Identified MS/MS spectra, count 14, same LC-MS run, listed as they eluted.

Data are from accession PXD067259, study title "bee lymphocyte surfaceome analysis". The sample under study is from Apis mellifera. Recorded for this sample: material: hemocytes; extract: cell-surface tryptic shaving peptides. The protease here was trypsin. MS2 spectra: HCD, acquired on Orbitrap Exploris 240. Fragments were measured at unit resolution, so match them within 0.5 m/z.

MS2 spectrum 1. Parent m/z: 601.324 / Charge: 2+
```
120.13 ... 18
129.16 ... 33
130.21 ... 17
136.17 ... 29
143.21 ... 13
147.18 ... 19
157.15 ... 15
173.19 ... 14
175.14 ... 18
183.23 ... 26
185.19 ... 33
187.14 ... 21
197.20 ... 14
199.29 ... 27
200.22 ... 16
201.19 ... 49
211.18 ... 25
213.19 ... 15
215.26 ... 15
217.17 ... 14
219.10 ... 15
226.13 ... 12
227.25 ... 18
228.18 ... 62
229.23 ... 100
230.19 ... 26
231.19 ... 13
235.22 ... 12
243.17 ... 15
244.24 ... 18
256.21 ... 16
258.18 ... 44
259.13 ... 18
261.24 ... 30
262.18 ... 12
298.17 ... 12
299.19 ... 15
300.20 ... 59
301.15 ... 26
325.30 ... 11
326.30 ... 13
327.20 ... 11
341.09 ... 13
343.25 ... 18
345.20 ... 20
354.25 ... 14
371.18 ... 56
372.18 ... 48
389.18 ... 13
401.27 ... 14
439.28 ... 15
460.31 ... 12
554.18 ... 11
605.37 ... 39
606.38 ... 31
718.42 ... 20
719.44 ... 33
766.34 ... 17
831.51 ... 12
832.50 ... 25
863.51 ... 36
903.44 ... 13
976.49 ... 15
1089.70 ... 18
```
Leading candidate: IDAALISEQNK (confidence 99%)
Chemical formula: C51H88N14O19
Matched intensity: 34%
Protein's organism: Apis mellifera
Assignments: 229.23 -> b2; 300.20 -> b3; 371.18 -> b4; 201.19 -> a2; 605.37 -> y5; 129.16 -> y1-H2O; 261.24 -> y2; 211.18 -> b2-H2O; 718.42 -> y6; 147.18 -> y1; 244.24 -> y2-NH3; 343.25 -> a4; 243.17 -> y2-H2O; 389.18 -> y3; 831.51 -> y7

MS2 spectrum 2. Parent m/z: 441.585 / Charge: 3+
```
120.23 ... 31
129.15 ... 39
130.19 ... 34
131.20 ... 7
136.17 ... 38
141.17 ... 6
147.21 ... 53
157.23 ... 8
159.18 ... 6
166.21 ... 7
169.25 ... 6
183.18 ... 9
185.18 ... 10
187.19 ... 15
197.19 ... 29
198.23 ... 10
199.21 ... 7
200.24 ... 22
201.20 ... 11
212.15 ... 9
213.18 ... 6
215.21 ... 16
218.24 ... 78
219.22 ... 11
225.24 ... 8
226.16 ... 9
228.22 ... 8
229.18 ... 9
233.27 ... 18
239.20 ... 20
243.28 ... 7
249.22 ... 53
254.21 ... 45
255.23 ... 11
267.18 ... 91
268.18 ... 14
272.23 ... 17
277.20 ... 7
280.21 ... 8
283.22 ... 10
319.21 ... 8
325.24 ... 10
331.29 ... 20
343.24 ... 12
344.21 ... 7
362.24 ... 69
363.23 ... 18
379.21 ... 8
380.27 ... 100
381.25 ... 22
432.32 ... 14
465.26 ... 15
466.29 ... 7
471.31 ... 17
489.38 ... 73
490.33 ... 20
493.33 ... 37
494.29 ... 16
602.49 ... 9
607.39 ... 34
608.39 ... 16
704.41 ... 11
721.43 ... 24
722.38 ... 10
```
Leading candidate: HELINNLGTIAK (confidence 99%)
Chemical formula: C58H99N17O18
Matched intensity: 59%
Protein's organism: Apis mellifera
Assignments: 380.27 -> b3; 267.18 -> b2; 218.24 -> y2; 489.38 -> y5; 362.24 -> b3-H2O; 147.21 -> y1; 129.15 -> y1-H2O; 493.33 -> b4; 607.39 -> b5; 721.43 -> b6; 200.24 -> y2-H2O; 381.25 -> b3 isotope; 239.20 -> a2; 490.33 -> y5 isotope; 331.29 -> y3; 363.23 -> b3-H2O isotope; 471.31 -> y5-H2O; 494.29 -> b4 isotope; 608.39 -> b5 isotope; 432.32 -> y4; 722.38 -> b6 isotope; 602.49 -> y6; 166.21 -> y3++

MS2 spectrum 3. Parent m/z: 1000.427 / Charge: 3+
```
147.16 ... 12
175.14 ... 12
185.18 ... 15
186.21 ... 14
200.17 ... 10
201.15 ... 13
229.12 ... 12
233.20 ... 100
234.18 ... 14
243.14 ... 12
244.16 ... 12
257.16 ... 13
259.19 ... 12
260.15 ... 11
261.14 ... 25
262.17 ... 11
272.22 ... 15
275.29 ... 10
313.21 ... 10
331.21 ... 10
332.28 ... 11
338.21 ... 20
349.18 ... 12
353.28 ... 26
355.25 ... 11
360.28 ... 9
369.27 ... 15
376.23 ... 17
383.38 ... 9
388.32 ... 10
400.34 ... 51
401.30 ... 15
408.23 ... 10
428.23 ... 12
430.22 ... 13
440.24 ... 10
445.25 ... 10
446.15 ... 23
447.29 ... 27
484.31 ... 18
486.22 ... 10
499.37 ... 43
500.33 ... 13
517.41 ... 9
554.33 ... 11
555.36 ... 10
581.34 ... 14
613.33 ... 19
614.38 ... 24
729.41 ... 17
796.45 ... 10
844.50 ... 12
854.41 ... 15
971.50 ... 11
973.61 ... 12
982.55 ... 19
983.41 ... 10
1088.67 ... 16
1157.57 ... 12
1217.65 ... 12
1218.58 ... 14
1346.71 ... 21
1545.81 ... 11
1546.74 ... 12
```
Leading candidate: FIDSDGAYGQAAEEAQEEDEDDDVPRK (confidence 99%)
Chemical formula: C124H183N33O54
Matched intensity: 42%
Protein's organism: Apis mellifera
Assignments: 233.20 -> a2; 400.34 -> y3; 499.37 -> y4; 261.14 -> b2; 614.38 -> y5; 1346.71 -> y11; 729.41 -> y6; 376.23 -> b3; 1088.67 -> y9; 401.30 -> y3 isotope; 500.33 -> y4 isotope; 1546.74 -> y13 isotope; 844.50 -> y7; 1217.65 -> y10; 973.61 -> y17++ or y8; 243.14 -> b2-H2O; 147.16 -> y1; 1545.81 -> y13; 445.25 -> b4-H2O

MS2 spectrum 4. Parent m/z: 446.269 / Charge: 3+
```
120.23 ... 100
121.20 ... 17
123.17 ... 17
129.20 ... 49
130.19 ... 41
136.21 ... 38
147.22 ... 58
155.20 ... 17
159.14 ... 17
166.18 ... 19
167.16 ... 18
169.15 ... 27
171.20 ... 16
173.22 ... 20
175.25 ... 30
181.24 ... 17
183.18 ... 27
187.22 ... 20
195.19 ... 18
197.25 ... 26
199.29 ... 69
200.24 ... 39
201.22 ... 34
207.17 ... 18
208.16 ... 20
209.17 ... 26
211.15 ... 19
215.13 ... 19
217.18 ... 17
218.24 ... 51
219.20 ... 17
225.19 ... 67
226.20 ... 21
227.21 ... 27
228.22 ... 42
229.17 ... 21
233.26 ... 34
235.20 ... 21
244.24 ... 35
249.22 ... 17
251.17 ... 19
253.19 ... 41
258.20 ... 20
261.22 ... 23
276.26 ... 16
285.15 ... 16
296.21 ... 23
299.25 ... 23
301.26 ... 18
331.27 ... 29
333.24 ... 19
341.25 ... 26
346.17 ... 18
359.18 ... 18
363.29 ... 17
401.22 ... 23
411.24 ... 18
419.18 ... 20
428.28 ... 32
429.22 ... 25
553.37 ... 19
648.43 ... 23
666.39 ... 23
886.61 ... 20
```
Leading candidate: LISHAGSLINLAK (confidence 99%)
Chemical formula: C60H105N17O17
Matched intensity: 26%
Protein's organism: Apis mellifera
Assignments: 199.29 -> a2; 147.22 -> y1; 218.24 -> y2; 129.20 -> y1-H2O; 428.28 -> y4-NH3; 331.27 -> y3; 227.21 -> b2; 209.17 -> b2-H2O; 666.39 -> b7; 648.43 -> b7-H2O; 296.21 -> b3-H2O; 886.61 -> y9; 166.18 -> y3++

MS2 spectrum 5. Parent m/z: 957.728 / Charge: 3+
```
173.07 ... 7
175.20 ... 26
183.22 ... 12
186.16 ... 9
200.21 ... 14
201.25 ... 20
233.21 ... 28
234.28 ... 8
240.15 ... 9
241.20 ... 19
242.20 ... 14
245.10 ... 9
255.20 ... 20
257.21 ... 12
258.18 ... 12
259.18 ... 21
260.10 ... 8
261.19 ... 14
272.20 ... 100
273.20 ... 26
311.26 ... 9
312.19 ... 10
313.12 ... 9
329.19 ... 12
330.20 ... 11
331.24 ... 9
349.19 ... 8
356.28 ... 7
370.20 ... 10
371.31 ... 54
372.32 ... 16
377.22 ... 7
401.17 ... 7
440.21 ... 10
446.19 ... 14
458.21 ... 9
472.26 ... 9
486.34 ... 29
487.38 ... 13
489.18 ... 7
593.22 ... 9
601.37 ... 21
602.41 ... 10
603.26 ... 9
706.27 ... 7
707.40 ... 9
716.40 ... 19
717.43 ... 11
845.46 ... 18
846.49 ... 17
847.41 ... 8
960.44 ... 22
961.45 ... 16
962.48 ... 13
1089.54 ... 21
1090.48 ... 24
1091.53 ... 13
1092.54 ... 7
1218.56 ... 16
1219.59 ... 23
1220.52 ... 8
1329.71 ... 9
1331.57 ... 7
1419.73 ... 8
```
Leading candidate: FIDSDGAYGQAAEEAQEEDEDDDVPR (confidence 90%)
Chemical formula: C118H171N31O53
Matched intensity: 47%
Protein's organism: Apis mellifera
Assignments: 272.20 -> y2; 371.31 -> y3; 486.34 -> y4; 233.21 -> a2; 175.20 -> y1; 960.44 -> y8; 1089.54 -> y9; 601.37 -> y5; 255.20 -> y2-NH3; 716.40 -> y6; 845.46 -> y7; 961.45 -> y8 isotope; 372.32 -> y3 isotope; 1218.56 -> y10; 261.19 -> b2; 717.43 -> y6 isotope; 602.41 -> y5 isotope; 186.16 -> y3++; 706.27 -> b7

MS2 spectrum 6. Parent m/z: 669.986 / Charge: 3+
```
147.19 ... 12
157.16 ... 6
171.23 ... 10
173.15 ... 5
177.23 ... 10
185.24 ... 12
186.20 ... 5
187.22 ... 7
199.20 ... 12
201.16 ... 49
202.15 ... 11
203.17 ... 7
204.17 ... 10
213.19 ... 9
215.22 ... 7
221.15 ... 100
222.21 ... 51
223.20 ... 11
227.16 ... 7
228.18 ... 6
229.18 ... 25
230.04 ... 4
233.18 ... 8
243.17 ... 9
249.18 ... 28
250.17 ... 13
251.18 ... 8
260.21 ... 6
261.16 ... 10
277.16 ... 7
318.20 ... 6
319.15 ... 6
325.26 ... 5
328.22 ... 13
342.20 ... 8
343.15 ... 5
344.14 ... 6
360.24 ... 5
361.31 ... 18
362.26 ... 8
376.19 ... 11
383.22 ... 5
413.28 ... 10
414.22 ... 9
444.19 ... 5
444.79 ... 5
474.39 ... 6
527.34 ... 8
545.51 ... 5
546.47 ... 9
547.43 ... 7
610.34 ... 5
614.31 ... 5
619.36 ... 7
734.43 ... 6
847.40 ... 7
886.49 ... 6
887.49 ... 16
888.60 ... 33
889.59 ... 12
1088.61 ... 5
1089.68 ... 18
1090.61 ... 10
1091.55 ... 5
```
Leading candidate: DIVVLETM(+15.99)EDIDKDGDGK (confidence 99%)
Chemical formula: C83H138N20O35S
Matched intensity: 21%
Protein's organism: Apis mellifera
Assignments: 201.16 -> a2; 229.18 -> b2; 328.22 -> b3; 147.19 -> y1; 376.19 -> y4; 204.17 -> y2; 546.47 -> y10++; 187.22 -> y2-NH3; 847.40 -> y8; 619.36 -> y6; 734.43 -> y7

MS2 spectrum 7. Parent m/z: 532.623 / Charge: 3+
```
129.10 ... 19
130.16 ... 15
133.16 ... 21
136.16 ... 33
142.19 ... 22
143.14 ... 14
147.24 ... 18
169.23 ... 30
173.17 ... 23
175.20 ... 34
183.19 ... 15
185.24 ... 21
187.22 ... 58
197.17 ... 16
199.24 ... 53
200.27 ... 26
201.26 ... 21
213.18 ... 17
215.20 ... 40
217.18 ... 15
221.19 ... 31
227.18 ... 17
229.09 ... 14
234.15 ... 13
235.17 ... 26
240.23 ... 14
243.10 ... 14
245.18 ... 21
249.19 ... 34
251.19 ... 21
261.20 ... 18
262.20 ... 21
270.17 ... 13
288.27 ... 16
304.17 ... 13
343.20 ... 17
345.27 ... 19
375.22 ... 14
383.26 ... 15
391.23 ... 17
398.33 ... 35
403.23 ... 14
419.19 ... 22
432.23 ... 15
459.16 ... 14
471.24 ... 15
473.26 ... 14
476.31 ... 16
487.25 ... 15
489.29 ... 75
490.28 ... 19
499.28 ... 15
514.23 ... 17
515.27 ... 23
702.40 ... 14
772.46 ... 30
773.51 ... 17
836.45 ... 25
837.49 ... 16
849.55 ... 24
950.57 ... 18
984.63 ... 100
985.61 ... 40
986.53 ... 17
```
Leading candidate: ITFLHPDLGIGGAER (confidence 99%)
Chemical formula: C72H114N20O21
Matched intensity: 35%
Protein's organism: Apis mellifera
Assignments: 984.63 -> y10; 489.29 -> y5; 187.22 -> a2; 215.20 -> b2; 985.61 -> y10 isotope; 175.20 -> y1; 772.46 -> y8; 245.18 -> y5++; 490.28 -> y5 isotope; 773.51 -> y8 isotope; 197.17 -> b2-H2O; 432.23 -> y4; 471.24 -> y5-H2O; 702.40 -> b14-H2O++; 375.22 -> y3; 304.17 -> y2

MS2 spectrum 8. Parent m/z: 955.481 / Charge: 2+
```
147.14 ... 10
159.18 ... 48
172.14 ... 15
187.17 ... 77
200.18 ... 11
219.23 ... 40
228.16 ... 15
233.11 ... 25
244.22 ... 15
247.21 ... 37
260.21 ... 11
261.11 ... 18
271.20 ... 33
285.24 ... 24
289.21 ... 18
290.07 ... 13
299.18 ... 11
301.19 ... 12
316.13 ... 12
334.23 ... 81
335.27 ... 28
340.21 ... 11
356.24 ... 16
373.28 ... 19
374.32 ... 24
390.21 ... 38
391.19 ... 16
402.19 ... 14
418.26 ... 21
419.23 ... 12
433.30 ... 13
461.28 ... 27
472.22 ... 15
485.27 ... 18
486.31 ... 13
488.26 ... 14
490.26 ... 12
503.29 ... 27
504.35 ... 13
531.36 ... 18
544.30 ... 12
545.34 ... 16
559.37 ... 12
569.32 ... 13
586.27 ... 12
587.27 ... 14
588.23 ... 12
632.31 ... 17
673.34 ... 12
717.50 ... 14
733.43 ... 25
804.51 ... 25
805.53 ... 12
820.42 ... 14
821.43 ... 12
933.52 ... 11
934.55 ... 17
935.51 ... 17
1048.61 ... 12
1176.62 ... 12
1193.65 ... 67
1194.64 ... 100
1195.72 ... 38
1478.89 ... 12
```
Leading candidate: SVFVGNIPYEATEENLK (confidence 99%)
Chemical formula: C86H132N20O29
Matched intensity: 40%
Protein's organism: Apis mellifera
Assignments: 334.23 -> b3; 187.17 -> b2; 1193.65 -> y10; 159.18 -> a2; 503.29 -> y4; 804.51 -> y7; 733.43 -> y6; 374.32 -> y3; 632.31 -> y5; 356.24 -> y3-H2O; 472.22 -> b5-H2O; 717.50 -> b7; 587.27 -> b6-NH3; 433.30 -> b4; 504.35 -> y4 isotope; 490.26 -> b5; 805.53 -> y7 isotope; 316.13 -> b3-H2O; 586.27 -> b6-H2O; 1176.62 -> y10-NH3; 260.21 -> y2; 933.52 -> y8; 147.14 -> y1

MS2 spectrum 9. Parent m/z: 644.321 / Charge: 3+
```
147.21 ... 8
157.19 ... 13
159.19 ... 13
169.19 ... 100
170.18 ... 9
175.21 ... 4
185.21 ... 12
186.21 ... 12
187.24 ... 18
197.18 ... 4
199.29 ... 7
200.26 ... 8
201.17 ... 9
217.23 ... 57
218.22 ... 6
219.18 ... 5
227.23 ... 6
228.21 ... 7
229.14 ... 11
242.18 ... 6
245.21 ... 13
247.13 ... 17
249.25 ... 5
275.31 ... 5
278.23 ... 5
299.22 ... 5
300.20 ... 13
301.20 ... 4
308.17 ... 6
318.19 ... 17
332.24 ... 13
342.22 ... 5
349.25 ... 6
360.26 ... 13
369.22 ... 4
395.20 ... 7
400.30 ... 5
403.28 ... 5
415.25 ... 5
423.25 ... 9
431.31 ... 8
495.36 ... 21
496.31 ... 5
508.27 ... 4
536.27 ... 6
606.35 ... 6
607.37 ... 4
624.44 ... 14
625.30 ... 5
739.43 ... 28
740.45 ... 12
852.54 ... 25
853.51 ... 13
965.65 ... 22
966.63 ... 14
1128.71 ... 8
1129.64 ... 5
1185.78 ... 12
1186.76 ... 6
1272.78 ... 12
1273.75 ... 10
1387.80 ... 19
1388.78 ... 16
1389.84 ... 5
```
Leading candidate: LMDAIDSGYLIDEYGKK (confidence 99%)
Chemical formula: C86H135N19O29S
Matched intensity: 51%
Protein's organism: Apis mellifera
Assignments: 217.23 -> a2; 739.43 -> y6; 852.54 -> y7; 965.65 -> y8; 495.36 -> y4; 1387.80 -> y12; 1388.78 -> y12 isotope; 624.44 -> y5; 966.63 -> y8 isotope; 360.26 -> b3; 245.21 -> b2; 332.24 -> y3 or a3; 853.51 -> y7 isotope; 1272.78 -> y11; 740.45 -> y6 isotope; 1185.78 -> y10; 1273.75 -> y11 isotope; 431.31 -> b4; 1128.71 -> y9; 147.21 -> y1; 1186.76 -> y10 isotope; 227.23 -> b2-H2O; 606.35 -> y5-H2O; 496.31 -> y4 isotope; 275.31 -> y2; 403.28 -> a4; 342.22 -> b3-H2O; 625.30 -> y5 isotope; 1129.64 -> y9 isotope

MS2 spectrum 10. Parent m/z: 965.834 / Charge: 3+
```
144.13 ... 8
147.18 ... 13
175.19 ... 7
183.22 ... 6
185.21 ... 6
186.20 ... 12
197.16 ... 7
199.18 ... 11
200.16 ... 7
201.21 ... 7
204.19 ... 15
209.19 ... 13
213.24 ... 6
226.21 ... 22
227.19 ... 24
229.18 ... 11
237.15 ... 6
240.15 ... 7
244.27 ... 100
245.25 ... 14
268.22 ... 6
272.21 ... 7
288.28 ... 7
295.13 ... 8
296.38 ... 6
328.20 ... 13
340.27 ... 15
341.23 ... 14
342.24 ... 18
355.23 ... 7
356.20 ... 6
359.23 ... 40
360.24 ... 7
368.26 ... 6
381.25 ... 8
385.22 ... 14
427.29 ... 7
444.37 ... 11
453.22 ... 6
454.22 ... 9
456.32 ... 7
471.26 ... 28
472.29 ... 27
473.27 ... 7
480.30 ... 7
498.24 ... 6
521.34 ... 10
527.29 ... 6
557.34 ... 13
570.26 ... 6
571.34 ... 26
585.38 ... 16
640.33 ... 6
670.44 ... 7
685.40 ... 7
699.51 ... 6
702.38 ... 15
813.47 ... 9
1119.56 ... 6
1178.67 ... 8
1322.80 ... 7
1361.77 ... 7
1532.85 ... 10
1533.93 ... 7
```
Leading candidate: DKDILITAYSPLGSPDRPWAKPDDPK (confidence 90%)
Chemical formula: C131H203N33O41
Matched intensity: 41%
Protein's organism: Apis mellifera
Assignments: 244.27 -> y2; 359.23 -> y3 or b3; 571.34 -> y5; 227.19 -> b2-NH3 or y2-NH3; 226.21 -> b2-H2O or y2-H2O; 342.24 -> y3-NH3 or b3-NH3; 585.38 -> b5; 147.18 -> y1; 557.34 -> a5; 444.37 -> a4; 454.22 -> b4-H2O; 456.32 -> y4-H2O; 685.40 -> b13-H2O++; 527.29 -> y9++; 699.51 -> y6

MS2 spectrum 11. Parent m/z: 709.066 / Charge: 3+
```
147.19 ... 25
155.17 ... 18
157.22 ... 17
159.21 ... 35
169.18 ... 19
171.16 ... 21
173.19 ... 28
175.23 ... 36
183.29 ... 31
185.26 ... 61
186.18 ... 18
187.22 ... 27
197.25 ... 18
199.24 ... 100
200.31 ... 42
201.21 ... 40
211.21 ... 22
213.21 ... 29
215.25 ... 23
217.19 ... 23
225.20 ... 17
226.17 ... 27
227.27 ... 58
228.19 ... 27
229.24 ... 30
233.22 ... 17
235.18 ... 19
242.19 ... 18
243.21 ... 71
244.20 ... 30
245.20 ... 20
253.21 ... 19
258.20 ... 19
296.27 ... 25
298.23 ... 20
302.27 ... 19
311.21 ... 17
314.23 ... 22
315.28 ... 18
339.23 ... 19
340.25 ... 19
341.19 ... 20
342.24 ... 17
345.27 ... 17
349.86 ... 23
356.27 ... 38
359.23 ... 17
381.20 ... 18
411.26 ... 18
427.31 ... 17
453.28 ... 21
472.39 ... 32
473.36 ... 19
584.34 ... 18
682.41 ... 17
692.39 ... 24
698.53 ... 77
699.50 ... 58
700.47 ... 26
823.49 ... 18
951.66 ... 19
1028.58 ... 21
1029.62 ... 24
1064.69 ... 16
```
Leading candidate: LLSLTDKNVLDTNPELAIR (confidence 90%)
Chemical formula: C93H161N25O31
Matched intensity: 26%
Protein's organism: Apis mellifera
Assignments: 199.24 -> a2; 698.53 -> y6; 227.27 -> b2; 175.23 -> y1; 472.39 -> y4; 296.27 -> b3-H2O; 349.86 -> y6++; 314.23 -> b3; 1028.58 -> y9; 157.22 -> y1-H2O; 427.31 -> b4; 359.23 -> y3

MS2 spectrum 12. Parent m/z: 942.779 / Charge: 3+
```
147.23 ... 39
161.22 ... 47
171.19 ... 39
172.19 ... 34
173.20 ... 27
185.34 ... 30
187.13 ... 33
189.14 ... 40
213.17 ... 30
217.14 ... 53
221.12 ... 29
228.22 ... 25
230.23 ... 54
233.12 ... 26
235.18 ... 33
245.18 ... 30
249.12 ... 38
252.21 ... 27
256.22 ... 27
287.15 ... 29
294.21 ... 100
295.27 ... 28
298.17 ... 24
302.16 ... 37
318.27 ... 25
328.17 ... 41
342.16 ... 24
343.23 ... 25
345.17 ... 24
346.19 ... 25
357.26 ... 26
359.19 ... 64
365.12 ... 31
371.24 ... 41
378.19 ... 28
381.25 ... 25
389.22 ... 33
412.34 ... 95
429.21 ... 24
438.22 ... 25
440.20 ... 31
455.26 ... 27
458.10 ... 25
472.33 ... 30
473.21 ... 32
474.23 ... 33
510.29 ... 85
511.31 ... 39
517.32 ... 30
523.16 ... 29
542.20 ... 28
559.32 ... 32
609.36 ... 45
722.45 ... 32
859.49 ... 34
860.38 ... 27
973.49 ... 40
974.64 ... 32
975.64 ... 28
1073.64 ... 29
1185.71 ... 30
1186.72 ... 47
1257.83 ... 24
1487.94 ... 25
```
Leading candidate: STNGDTFLGGEDFDNALVNHLVSEFK (confidence 90%)
Chemical formula: C124H184N32O44
Matched intensity: 28%
Protein's organism: Apis mellifera
Assignments: 294.21 -> y2; 510.29 -> y4; 161.22 -> a2; 609.36 -> y5; 189.14 -> b2; 973.49 -> y8; 147.23 -> y1; 511.31 -> y4 isotope; 859.49 -> y7; 722.45 -> y6; 974.64 -> y8 isotope; 1185.71 -> y10; 458.10 -> b5-NH3; 343.23 -> b4-NH3; 342.16 -> b4-H2O

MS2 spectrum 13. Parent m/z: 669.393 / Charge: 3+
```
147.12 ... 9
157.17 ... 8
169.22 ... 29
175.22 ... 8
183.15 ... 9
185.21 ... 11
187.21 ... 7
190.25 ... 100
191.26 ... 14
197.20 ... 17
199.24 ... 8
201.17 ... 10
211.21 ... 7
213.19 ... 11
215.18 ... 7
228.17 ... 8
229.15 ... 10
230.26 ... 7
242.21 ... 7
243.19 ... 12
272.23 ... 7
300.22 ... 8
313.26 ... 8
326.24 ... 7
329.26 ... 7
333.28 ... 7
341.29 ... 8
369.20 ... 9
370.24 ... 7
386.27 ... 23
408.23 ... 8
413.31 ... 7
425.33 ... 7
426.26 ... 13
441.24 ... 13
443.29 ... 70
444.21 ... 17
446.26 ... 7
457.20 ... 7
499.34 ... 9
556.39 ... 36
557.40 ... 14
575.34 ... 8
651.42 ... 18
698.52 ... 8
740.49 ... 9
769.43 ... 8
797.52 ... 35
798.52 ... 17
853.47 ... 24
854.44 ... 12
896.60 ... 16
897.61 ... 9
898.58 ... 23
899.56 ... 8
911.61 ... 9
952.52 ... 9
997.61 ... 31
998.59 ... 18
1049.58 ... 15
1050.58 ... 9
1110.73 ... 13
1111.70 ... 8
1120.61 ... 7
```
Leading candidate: KVDIEIAEVIVGAILGPGGR (confidence 99%)
Chemical formula: C90H156N24O27
Matched intensity: 50%
Protein's organism: Apis mellifera
Assignments: 443.29 -> y5; 556.39 -> y6; 797.52 -> y9; 997.61 -> b9; 386.27 -> y4; 898.58 -> b8; 651.42 -> y7-H2O; 998.59 -> b9 isotope; 444.21 -> y5 isotope; 798.52 -> y9 isotope; 896.60 -> y10; 1110.73 -> b10; 426.26 -> y5-NH3; 369.20 -> y4-NH3; 897.61 -> y10 isotope; 499.34 -> b9++; 740.49 -> y8; 1111.70 -> b10 isotope; 157.17 -> y1-H2O; 698.52 -> b6; 769.43 -> b7; 228.17 -> b2; 899.56 -> b8 isotope; 175.22 -> y1; 326.24 -> b3-NH3; 425.33 -> y5-H2O; 215.18 -> y2-NH3; 272.23 -> y3-NH3; 211.21 -> b2-NH3

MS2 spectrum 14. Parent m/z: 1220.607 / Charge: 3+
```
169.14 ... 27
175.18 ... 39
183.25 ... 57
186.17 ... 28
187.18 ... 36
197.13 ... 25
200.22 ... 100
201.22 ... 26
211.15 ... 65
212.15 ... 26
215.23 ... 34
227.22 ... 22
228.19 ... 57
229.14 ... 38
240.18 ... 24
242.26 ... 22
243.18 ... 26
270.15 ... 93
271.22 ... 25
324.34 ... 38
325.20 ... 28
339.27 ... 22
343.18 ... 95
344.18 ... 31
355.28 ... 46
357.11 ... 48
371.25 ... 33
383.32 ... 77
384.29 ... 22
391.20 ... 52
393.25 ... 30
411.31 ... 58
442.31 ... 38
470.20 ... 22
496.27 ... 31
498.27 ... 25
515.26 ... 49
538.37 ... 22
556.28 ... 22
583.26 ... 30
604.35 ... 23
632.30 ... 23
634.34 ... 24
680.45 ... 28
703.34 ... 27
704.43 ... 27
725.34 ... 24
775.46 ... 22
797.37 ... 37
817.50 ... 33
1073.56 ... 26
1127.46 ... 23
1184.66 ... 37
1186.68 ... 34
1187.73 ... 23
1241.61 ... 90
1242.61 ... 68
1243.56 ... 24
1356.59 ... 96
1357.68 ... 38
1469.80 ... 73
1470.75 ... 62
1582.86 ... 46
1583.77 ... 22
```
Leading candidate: AGAAVDAFIEQLVPLLSPGDIIIDGGNSEYQDTDR (confidence 99%)
Chemical formula: C160H251N41O57
Matched intensity: 39%
Protein's organism: Apis mellifera
Assignments: 200.22 -> b3; 1356.59 -> y12; 1241.61 -> y11; 1469.80 -> y13; 1242.61 -> y11 isotope; 1470.75 -> y13 isotope; 391.20 -> y3; 1582.86 -> y14; 175.18 -> y1; 1357.68 -> y12 isotope; 797.37 -> y6; 1184.66 -> y10; 1186.68 -> b12; 703.34 -> b8; 243.18 -> a4 or b6++; 1073.56 -> b11; 634.34 -> y5; 1127.46 -> y9; 1187.73 -> b12 isotope; 556.28 -> b7; 1583.77 -> y14 isotope; 538.37 -> b7-H2O